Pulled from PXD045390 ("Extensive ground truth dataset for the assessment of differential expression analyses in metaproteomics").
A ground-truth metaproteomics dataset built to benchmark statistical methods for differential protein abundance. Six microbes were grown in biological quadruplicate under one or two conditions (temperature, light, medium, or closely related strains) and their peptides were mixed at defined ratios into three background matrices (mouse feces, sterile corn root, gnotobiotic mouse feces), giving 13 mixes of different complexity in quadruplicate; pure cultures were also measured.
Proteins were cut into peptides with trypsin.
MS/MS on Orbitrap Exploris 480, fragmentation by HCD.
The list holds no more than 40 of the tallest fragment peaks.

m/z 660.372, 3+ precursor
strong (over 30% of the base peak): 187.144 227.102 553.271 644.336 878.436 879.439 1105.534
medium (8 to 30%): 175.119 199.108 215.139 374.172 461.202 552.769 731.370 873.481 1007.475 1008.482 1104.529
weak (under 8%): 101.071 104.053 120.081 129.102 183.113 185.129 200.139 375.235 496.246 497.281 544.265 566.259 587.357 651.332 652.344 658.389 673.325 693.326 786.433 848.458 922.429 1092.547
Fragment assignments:
y1	175.119
y5	587.357
y6	658.389
y7	786.433
y8	873.481
b10^2	497.281
immonium Q	101.071
Proposed sequence: GKRPIAPDASLSQAADILR
Conf.: probable
Calculated mass: 1978.0960 Da | Matched intensity: 7% | Cleavages seen: 6 of 18 | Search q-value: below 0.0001
Further peaks fit a co-eluting peptide: TLPEFSPGDTVR (2+), giving b2 215.139, y3 375.235, y6 644.336, y7 731.370, y8 878.436, y9 1007.475, y10 1104.529